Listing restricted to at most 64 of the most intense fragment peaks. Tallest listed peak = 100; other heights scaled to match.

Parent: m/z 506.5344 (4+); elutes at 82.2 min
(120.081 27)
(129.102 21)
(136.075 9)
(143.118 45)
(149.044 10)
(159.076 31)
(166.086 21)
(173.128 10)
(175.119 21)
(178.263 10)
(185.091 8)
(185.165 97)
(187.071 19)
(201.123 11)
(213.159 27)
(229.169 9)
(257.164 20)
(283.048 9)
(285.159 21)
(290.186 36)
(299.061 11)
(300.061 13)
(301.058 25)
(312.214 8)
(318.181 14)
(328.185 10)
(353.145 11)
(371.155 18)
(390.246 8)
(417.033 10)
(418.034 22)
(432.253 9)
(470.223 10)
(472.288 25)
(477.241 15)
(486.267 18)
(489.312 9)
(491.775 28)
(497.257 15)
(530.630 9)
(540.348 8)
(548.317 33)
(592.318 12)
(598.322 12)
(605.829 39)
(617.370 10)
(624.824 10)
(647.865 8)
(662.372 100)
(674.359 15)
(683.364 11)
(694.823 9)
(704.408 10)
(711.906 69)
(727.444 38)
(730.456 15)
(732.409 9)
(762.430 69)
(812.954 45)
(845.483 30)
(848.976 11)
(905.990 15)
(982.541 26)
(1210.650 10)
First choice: LVDATTVIDIHDLQVSKR, probability 99%
Chemical formula: C88H151N25O29; Theoretical neutral mass: 2022.1110 Da; Precursor error: -1.2 ppm; Intensity explained: 56%; Backbone bonds with an ion: 15 of 17; Protein match: Shugoshin (SGO1, Q08490); Measured neutral mass: 2022.108 Da; Residues whose order the peaks leave open: L1-V2, S16-K17
Peak labels:
- y11 2+, 662.372
- a2, 185.165
- y12 2+, 711.906
- y13 2+, 762.430
- y14 2+, 812.954
- y10 2+, 605.829
- y9 2+, 548.317
- internal-DA-CO, 159.076
- y7, 845.483
- y8 2+, 491.775
- b2, 213.159
- y8, 982.541
- y4-NH3, 472.288
- y1, 175.119
- internal-DA, 187.071
- y6, 730.456
- y16 2+, 905.990
- internal-TV, 201.123
- internal-TV-CO, 173.128
- b3, 328.185
- y5, 617.370
- y10, 1210.650
- y4, 489.312
- y3, 390.246

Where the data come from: The sample was prepared from Saccharomyces cerevisiae. Purified proteins crosslinked with BS3 (or EDC/NHS), resolved by SDS-PAGE, bands reduced, alkylated, digested with GluC plus trypsin or trypsin only; EASY-Spray 50 cm C18 nanoLC, Orbitrap Fusion Lumos, high/high MS and MS2 in Orbitrap. Conditions of this sample: material: recombinant Sgo1 (350-590) with Ycg1 (6-932, delta 499-555)-Brn1 (384-529); treatment: BS3 crosslinking; extract: gel band, trypsin digest. The digestion used trypsin. Measurements were performed with Orbitrap Fusion Lumos as the instrument.